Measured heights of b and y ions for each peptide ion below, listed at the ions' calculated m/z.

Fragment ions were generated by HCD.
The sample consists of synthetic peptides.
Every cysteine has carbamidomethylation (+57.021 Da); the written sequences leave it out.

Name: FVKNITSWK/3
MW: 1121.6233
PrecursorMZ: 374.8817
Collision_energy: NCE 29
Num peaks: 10
147.113 480 y1
247.144 210 b2
333.192 380 y2
375.239 310 b3
420.224 370 y3
438.751 70 y7++
488.285 579 y8++
489.282 999 b4
521.272 599 y4
634.356 330 y5

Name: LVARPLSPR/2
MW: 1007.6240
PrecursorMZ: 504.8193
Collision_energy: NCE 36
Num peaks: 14
175.119 440 y1
213.160 350 b2
272.172 130 y2
284.197 30 b3
285.174 150 y5++
359.204 90 y3
398.743 60 y7++
440.298 220 b4
448.277 30 y8++
472.288 40 y4
569.341 999 y5
650.435 80 b6
737.467 440 b7
796.479 40 y7

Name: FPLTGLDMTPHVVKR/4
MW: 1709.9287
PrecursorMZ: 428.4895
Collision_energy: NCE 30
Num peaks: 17
175.119 270 y1
245.128 90 b2
303.214 30 y2
319.708 589 y5++
358.213 30 b3
368.235 999 y6++
402.282 140 y3
418.759 280 y7++
484.279 190 y8++
501.351 310 y4
516.282 380 b5
541.792 370 y9++
629.366 40 b6
638.410 180 y5
735.462 430 y6
744.393 140 b7
836.510 80 y7

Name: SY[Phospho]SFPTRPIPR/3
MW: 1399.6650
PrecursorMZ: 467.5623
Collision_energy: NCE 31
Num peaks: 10
175.119 40 y1
272.172 40 y2
331.069 170 b2
370.232 10 y6++
418.101 70 b3
418.759 420 y7++
482.309 90 y4
492.293 170 y8++
535.809 999 y9++
657.324 260 y10++

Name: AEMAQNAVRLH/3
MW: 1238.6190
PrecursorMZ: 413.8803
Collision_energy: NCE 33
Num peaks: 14
156.077 519 y1
201.087 579 b2
269.161 80 y2
298.187 40 y5++
355.209 50 y6++
419.238 50 y7++
425.262 270 y3
454.757 210 y8++
520.277 60 y9++
524.330 450 y4
595.367 549 y5
709.410 999 y6
837.469 380 y7
908.506 230 y8

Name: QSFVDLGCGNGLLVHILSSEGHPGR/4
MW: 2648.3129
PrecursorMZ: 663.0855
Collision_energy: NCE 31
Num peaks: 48
175.119 200 y1
216.098 310 b2
232.140 50 y2
233.630 60 y4++
262.140 100 y5++
329.193 849 y3
363.166 350 b3
370.178 40 y7++
397.207 110 y11+++
413.694 60 y8++
430.230 60 y12+++
462.235 110 b4
466.252 130 y4
467.925 50 y13+++
470.236 210 y9++
505.619 50 y14+++
523.274 300 y5
524.627 60 y15+++
526.778 130 y10++
562.641 40 y16+++
577.262 220 b5
581.648 100 y17+++
595.307 629 y11++
634.992 200 y18+++
644.841 350 y12++
652.316 110 y6
653.999 160 y19+++
690.346 60 b6
691.693 100 y20+++
701.383 509 y13++
730.036 80 y21+++
739.348 210 y7
747.367 70 b7
757.926 130 y14++
763.059 30 y22+++
786.436 480 y15++
826.380 559 y8
843.458 290 y16++
871.968 999 y17++
939.464 589 y9
951.984 240 y18++
980.495 500 y19++
999.509 30 b19++
1037.036 80 y20++
1052.548 310 y10
1189.607 280 y11
1288.676 80 y12
1401.760 40 y13